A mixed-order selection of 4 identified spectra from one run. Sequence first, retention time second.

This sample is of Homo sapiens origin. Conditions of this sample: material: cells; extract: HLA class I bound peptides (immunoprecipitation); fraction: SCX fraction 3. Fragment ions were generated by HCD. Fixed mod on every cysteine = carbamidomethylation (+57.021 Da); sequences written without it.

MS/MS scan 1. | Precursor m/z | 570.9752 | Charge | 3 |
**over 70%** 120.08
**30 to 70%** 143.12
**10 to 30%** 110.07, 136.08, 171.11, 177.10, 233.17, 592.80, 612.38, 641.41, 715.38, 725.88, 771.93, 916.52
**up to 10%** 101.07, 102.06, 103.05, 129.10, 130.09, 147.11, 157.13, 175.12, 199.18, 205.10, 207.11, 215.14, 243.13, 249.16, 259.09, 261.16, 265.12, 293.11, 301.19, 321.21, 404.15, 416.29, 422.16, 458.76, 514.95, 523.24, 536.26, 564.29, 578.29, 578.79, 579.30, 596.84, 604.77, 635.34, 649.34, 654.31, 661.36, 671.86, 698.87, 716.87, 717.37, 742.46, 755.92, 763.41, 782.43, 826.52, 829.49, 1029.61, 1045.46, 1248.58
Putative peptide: FLEEYLSSTPQRLK [99%]
Identified fragments: 147.11 [y1] | 641.41 [y5] | 321.21 [y5^2] | 742.46 [y6] | 829.49 [y7] | 916.52 [y8] | 458.76 [y8^2] | 1029.61 [y9] | 596.84 [y10^2] | 661.36 [y11^2] | 725.88 [y12^2] | 782.43 [y13^2] | 261.16 [b2] | 129.10 [y1-H2O] | 130.09 [y1-NH3] | 716.87 [y12-H2O^2] | 717.37 [y12-NH3^2] | 233.17 [a2] | 215.14 [internal LE-CO] | 243.13 [internal LE] | 259.09 [internal EE] | 265.12 [internal EY-CO] | 293.11 [internal EY] | 404.15 [internal EEY-H2O] | 422.16 [internal EEY] | 101.07 [immonium Q] | 102.06 [immonium E] | 120.08 [immonium F] | 136.08 [immonium Y]
Recorded at 154.2 min

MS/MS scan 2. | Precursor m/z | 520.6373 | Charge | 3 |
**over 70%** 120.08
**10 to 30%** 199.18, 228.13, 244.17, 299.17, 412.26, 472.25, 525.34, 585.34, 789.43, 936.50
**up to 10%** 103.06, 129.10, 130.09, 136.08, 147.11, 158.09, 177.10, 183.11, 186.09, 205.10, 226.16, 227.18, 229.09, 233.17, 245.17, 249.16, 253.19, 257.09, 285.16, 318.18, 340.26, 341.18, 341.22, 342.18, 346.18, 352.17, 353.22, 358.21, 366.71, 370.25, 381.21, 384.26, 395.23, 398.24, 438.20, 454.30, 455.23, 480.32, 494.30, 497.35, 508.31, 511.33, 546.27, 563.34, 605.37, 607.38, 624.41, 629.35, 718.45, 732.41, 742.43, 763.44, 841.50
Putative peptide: IILNAVFGFINNPK [99%]
Identified fragments: 147.11 [y1] | 244.17 [y2] | 358.21 [y3] | 472.25 [y4] | 585.34 [y5] | 732.41 [y6] | 366.71 [y6^2] | 789.43 [y7] | 936.50 [y8] | 227.18 [b2] | 340.26 [b3] | 454.30 [b4] | 525.34 [b5] | 624.41 [b6] | 129.10 [y1-H2O] | 130.09 [y1-NH3] | 226.16 [y2-H2O] | 341.18 [y3-NH3] | 455.23 [y4-NH3] | 508.31 [b5-NH3] | 607.38 [b6-NH3] | 199.18 [a2] | 497.35 [a5] | 158.09 [internal NA-CO] | 177.10 [internal FG-CO] | 186.09 [internal NA] | 205.10 [internal FG] | 228.13 [internal LN] | 229.09 [internal NN] | 285.16 [internal NAV] | 299.17 [internal LNA] | 318.18 [internal AVF] | 341.22 [internal ILN] | 342.18 [internal INN] | 352.17 [internal FGF] | 398.24 [internal LNAV] | 412.26 [internal ILNA] | 120.08 [immonium F]
Recorded at 229.1 min

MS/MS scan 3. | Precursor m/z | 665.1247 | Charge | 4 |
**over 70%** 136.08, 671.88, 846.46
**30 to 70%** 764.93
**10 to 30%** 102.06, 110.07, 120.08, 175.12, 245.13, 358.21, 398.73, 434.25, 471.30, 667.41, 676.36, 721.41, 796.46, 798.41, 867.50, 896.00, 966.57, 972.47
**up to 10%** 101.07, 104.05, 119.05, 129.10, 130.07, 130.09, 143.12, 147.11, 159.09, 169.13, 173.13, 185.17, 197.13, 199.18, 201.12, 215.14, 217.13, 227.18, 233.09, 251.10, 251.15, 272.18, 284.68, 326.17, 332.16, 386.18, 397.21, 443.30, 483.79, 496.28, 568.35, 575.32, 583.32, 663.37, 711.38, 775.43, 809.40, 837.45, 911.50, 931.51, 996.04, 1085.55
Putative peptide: PFLLPVEAVYSVPGRGTVVTGTLER [99%]
Identified fragments: 175.12 [y1] | 575.32 [y5] | 676.36 [y6] | 775.43 [y7] | 671.88 [y13^2] | 721.41 [y14^2] | 764.93 [y15^2] | 846.46 [y16^2] | 896.00 [y17^2] | 931.51 [y18^2] | 996.04 [y19^2] | 245.13 [b2] | 358.21 [b3] | 471.30 [b4] | 568.35 [b5] | 667.41 [b6] | 796.46 [b7] | 867.50 [b8] | 966.57 [b9] | 663.37 [y13-NH3^2] | 837.45 [y16-H2O^2] | 217.13 [a2] | 443.30 [a4] | 169.13 [internal PV-CO] | 173.13 [internal TV-CO] | 197.13 [internal PV] | 199.18 [internal LL-CO] | 201.12 [internal TV] | 215.14 [internal TL] | 227.18 [internal LL] | 233.09 [internal YS-H2O] | 251.10 [internal YS] | 326.17 [internal PVE] | 397.21 [internal PVEA] | 496.28 [internal PVEAV] | 102.06 [immonium E] | 120.08 [immonium F] | 136.08 [immonium Y]
Recorded at 220.5 min

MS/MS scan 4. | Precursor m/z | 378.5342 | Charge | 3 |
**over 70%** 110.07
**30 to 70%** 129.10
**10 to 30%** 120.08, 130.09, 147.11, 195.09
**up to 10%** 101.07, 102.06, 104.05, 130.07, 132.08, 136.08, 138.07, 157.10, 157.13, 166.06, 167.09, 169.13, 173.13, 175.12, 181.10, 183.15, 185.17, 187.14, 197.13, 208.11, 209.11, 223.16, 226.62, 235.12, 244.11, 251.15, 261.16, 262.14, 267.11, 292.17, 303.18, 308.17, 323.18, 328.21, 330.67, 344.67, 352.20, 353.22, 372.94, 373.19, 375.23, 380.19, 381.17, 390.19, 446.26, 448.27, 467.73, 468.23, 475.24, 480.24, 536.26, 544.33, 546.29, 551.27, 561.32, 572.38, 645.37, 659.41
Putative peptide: HGWVAHALDK [99%]
Identified fragments: 147.11 [y1] | 262.14 [y2] | 375.23 [y3] | 446.26 [y4] | 292.17 [y5^2] | 195.09 [b2] | 381.17 [b3] | 480.24 [b4] | 551.27 [b5] | 344.67 [b6^2] | 380.19 [b7^2] | 129.10 [y1-H2O] | 130.09 [y1-NH3] | 167.09 [a2] | 244.11 [internal GW] | 308.17 [internal VAH] | 110.07 [immonium H]
Recorded at 61.9 min